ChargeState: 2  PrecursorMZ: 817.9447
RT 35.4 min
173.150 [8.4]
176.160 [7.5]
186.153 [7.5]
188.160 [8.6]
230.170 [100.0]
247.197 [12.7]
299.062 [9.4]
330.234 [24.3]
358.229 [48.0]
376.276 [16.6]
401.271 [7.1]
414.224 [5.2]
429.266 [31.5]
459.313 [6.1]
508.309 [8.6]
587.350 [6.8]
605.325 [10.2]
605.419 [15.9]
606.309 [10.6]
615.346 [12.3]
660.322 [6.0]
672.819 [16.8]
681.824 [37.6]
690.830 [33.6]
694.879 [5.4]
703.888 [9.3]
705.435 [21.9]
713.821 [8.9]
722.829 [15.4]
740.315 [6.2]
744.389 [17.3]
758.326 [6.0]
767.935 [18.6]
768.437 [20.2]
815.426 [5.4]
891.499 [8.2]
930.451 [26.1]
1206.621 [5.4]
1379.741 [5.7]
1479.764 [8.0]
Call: (tmt)-QAWEADK(succ)TK(tmt) - good
Modifications: a TMT 6/10/11-plex tag on the N-terminus, succinylation on K7 and a TMT 6/10/11-plex tag on K9 | Monoisotopic mass: 1633.8717 Da | Bonds covered: 7 of 8 | Protein's organism: Mus musculus | Measured neutral mass: 1633.875 Da | Order taken from the database: K7-T8
Labelled peaks: {"230.170": "tag ion", "330.234": "a1", "358.229": "b1", "376.276": "y1", "401.271": "a2", "429.266": "b2", "459.313": "y2-H2O", "587.350": "a3", "615.346": "b3", "705.435": "y3", "744.389": "b4", "815.426": "b5", "891.499": "y5", "930.451": "b6", "1206.621": "y7"}

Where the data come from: Sample source (organism): Mus musculus. Experimental condition: strain: C57BL/6 background; material: tibialis anterior muscle; health: mixed: healthy and Duchenne muscular dystrophy models; time: 16 weeks of age; multiplexed genotypes: wild type, mdx, mdx52 (3 mice each); fraction: IEF fraction 29. Digestion of the proteins employed trypsin. Mass spectrometer: Q Exactive. Fragmentation method: HCD.